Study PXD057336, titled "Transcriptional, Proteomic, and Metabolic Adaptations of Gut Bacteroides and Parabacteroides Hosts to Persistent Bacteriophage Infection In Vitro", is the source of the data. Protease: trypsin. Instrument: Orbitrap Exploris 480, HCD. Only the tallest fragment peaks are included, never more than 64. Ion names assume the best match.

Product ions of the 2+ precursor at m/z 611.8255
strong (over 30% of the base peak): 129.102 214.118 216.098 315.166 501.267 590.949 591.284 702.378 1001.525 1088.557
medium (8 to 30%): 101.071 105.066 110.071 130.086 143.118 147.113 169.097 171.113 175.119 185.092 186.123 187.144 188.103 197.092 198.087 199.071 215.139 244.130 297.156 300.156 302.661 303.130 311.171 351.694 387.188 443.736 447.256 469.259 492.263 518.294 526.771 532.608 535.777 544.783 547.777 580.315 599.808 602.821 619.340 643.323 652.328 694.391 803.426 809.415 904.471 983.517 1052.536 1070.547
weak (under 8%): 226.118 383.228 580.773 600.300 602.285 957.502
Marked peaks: 147.11 -> y1 | 694.39 -> y5 | 809.42 -> y6 | 469.26 -> y7 2+ | 1052.54 -> y8 | 526.77 -> y8 2+ | 171.11 -> b2 | 129.10 -> y1-H2O | 130.09 -> y1-NH3 | 143.12 -> a2 | 602.82 -> prec-H2O 2+
Possible identities:
#1 GIDKDDIYRK, 90%
Elemental formula: C53H87N15O18
Monoisotopic mass: 1221.6354 Da
Mass error: +0.9 ppm
Intensity explained: 15%
Backbone bonds with an ion: 5 of 9
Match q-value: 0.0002
Order not shown by the fragments: G1-I2, D6-R9